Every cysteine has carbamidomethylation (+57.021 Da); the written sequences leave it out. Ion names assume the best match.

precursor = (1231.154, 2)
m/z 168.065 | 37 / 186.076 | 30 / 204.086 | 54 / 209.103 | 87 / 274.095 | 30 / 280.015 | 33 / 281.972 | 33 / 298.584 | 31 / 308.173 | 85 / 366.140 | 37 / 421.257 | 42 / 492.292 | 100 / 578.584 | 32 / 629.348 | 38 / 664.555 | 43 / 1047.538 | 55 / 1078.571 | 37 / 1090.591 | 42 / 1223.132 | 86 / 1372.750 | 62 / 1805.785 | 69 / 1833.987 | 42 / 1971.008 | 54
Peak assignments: 209.103 b2, 308.173 b3, 421.257 b4, 492.292 b5, 629.348 b6
Putative IDs:
1. AHVLAHSESINVIAQSLSTENIK (0.90)
Monoisotopic mass: 2460.2973 Da | Matched intensity: 30% | Bond coverage: 5 of 22 | Protein: Disheveled-associated activator of morphogenesis 1 (DAAM1, Q9Y4D1) | Species: Homo sapiens | Measured neutral mass: 2460.293 Da | Order not fixed by the main ion series: A1-H2, S7-K23

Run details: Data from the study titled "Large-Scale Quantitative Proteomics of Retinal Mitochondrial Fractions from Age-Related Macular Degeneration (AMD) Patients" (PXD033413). Sample source (organism): Homo sapiens. Experimental condition: material: retinal pigment epithelium, organelle-enriched fraction; clinical group: early AMD (Minnesota Grading System stage 2). Peptides were produced with trypsin as the protease. Measurements were performed with Orbitrap Fusion Lumos as the instrument.